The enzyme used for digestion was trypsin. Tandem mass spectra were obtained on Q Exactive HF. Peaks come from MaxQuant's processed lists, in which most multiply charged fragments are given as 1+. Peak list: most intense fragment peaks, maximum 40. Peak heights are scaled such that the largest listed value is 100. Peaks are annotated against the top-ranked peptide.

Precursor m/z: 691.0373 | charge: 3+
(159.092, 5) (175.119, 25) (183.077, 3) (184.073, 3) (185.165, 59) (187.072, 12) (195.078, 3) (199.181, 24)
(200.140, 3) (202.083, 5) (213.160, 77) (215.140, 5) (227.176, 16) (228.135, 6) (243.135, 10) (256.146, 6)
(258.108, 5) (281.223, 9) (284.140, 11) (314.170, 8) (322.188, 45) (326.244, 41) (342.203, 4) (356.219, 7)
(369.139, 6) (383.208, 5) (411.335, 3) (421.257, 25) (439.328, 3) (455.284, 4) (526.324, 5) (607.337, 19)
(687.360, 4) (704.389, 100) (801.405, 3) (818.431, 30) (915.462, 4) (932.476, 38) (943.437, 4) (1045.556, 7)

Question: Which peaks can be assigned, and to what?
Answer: {"159.092": "imm. W", "175.119": "y1", "184.073": "int. SN-H2O", "185.165": "a2", "187.072": "int. GE", "199.181": "int. LL-CO", "200.140": "int. NL-CO", "202.083": "int. SN", "213.160": "b2", "215.140": "int. IE-CO", "227.176": "int. LL", "228.135": "int. NL", "243.135": "int. IE", "256.146": "int. PW-CO", "258.108": "int. EAG", "284.140": "int. PW", "314.170": "int. IEA", "322.188": "y2", "326.244": "b3", "356.219": "int. LIE", "383.208": "int. PWV", "411.335": "a4", "421.257": "y3", "439.328": "b4", "607.337": "y4", "687.360": "y5-NH3", "704.389": "y5", "801.405": "y6-NH3", "818.431": "y6", "932.476": "y7", "1045.556": "y8"}

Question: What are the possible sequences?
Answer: VLLIEAGESNLNNPWVFR - 0.99

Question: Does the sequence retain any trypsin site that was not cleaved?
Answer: Count: 0.

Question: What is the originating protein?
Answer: Glucose-methanol-choline oxidoreductase N-terminal domain-containing protein (SMACR_06860, A0A8S8Z9Q7), residues 35 to 52.

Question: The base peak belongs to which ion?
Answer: That's y5 at m/z 704.389, in other words the last 5 residues (PWVFR), charge 1+.

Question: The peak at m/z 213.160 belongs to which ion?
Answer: The signal at m/z 213.160 is annotated b2: the first 2 residues (VL), charge 1+.